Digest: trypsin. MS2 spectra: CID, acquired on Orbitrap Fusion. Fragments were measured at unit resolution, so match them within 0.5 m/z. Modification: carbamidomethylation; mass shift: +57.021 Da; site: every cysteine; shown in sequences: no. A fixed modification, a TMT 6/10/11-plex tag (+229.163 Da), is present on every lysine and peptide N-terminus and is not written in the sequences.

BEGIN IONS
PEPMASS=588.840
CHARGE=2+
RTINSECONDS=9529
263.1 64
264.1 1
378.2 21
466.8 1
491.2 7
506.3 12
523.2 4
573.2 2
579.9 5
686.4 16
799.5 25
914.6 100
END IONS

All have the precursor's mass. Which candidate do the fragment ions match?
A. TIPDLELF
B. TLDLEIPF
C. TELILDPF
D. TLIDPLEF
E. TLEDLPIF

TELILDPF (C).

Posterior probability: 99%
Annotated peaks: 263.1 -> y(2), 378.2 -> y(3), 491.2 -> y(4), 573.2 -> b(3), 579.9 -> precursor-H2O^2, 686.4 -> b(4), 799.5 -> b(5), 914.6 -> b(6)